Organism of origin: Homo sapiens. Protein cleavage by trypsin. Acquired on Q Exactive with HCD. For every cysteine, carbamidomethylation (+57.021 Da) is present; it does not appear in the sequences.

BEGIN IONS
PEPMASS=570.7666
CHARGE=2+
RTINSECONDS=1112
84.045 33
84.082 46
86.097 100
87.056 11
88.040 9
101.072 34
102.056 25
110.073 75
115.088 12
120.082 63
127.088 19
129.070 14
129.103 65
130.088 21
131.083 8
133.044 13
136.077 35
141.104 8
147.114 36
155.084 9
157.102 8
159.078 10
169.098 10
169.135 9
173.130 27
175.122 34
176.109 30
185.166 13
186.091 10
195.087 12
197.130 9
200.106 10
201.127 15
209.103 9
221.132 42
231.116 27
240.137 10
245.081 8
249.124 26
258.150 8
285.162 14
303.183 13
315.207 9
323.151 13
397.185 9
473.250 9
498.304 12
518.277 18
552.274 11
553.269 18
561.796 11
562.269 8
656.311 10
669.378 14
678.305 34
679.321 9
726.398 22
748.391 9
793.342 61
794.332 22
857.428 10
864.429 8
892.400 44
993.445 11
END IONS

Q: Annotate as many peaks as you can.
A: 175.122 y1+, 303.183 y3+, 518.277 y5+, 678.305 y6+, 793.342 y7+, 892.400 y8+, 993.445 y9+, 249.124 b2+, 231.116 b2-H2O+, 221.132 a2+, 84.045 immonium Q-NH3, 88.040 immonium D, 101.072 immonium Q, 120.082 immonium F, 133.044 immonium C(cam)

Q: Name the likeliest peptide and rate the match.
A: FTVDCSQAGR
Probability: 99%

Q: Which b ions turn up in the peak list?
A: b2.

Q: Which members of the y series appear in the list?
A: y1, y3, y5, y6, y7, y8 and y9.

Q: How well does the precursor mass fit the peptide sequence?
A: Theoretical m/z 570.7588; mass error +13.7 ppm.

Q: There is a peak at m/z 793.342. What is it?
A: Peak at m/z 793.342, assigned y7+: the last 7 residues (DCSQAGR), charge 1+.